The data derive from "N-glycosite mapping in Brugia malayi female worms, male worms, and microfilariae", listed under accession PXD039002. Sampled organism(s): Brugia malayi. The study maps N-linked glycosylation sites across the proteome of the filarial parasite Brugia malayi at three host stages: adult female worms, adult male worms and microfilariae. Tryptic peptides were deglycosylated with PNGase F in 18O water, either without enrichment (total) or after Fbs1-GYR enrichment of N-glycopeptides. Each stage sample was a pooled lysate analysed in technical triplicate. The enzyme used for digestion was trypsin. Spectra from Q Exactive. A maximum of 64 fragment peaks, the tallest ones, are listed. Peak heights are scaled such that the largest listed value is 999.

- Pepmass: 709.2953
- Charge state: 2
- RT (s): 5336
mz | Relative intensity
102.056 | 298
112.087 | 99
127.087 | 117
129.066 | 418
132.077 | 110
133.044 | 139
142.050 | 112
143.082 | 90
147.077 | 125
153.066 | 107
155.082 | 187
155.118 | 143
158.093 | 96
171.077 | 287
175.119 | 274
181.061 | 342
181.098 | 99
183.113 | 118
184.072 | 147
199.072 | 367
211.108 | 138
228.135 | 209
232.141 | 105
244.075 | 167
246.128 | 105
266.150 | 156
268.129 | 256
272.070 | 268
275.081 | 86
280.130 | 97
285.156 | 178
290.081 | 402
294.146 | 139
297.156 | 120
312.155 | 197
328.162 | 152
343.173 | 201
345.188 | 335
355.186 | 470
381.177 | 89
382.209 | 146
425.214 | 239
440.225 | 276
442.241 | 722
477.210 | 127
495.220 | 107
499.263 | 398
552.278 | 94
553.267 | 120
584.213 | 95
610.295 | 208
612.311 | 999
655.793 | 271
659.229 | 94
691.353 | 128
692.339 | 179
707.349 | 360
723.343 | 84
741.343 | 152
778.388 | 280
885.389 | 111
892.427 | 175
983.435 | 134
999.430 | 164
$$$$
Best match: none found
Observed mass: 1416.576 Da